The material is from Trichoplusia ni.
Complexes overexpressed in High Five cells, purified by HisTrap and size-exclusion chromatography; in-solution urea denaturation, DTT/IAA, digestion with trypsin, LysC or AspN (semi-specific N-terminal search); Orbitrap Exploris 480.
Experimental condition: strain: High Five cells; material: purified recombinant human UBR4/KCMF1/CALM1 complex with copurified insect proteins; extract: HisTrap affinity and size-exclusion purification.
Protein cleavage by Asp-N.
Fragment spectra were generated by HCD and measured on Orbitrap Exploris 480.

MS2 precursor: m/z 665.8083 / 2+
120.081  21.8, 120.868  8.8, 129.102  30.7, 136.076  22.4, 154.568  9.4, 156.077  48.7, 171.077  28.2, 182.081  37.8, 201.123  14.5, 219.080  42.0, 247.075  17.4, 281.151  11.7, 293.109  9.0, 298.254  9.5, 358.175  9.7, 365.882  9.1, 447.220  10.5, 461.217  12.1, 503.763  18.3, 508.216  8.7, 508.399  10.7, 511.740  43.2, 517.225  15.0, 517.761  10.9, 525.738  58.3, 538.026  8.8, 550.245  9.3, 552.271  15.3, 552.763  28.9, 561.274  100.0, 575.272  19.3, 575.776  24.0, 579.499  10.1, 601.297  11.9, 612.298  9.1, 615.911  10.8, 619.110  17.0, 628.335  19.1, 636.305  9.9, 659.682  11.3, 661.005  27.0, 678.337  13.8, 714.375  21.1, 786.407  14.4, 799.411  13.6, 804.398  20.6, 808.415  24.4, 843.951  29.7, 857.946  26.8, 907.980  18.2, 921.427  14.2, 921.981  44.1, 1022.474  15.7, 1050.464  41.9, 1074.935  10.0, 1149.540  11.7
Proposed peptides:
* DMFRKNEEVY: 99%
Theoretical neutral mass: 1329.6023 Da; Mass error: -0.2 ppm; From protein: Ataxin-2-like protein (LOC113495904, A0A7E5VQT9); Position in protein: 181-190; Measured neutral mass: 1329.602 Da; Termini: one end was not made by the enzyme; Residues the ladder does not order: D1-M2, F3-R4, N6-E7
Identified fragments:
182.081 → y1
281.151 → y2
247.075 → b2
550.245 → b4
678.337 → b5
921.427 → b7
461.217 → b7^2
1050.464 → b8
525.738 → b8^2
1149.540 → b9
575.272 → b9^2
517.225 → b8-NH3^2
219.080 → a2
1022.474 → a8
120.081 → F immonium
136.076 → Y immonium
575.776 → b9^2+i